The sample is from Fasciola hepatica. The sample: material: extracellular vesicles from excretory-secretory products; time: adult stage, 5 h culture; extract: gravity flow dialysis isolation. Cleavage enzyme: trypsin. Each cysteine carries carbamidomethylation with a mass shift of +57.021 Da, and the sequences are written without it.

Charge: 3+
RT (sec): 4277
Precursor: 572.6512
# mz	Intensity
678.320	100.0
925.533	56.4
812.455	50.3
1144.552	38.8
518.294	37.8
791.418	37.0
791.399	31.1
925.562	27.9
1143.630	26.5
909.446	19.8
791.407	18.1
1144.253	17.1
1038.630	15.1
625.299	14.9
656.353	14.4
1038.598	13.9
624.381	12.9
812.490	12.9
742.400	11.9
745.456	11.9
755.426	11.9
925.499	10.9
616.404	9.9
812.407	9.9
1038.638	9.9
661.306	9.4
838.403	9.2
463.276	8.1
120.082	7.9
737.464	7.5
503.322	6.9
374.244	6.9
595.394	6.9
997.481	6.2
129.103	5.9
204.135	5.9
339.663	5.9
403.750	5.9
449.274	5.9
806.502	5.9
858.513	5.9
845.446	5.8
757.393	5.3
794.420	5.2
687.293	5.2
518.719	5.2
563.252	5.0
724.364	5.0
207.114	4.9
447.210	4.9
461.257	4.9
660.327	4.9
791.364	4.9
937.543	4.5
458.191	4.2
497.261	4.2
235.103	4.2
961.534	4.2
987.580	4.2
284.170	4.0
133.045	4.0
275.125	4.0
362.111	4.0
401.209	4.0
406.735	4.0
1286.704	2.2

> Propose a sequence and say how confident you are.
TSIKPEVGIICGSGLGK
Estimated probability: 99%

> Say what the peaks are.
y(2) (204.135); y(4) (374.244); y(6) (518.294); y(7) (678.320); y(7)^2 (339.663); y(8) (791.407); b(6) (656.353); b(7) (755.426); b(8) (812.455); b(8)^2 (406.735); b(9) (925.533); b(9)^2 (463.276); b(10) (1038.630); y(1)-18 (129.103); y(7)-17 (661.306); internal-CGSG (362.111)

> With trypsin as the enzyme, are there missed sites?
None present.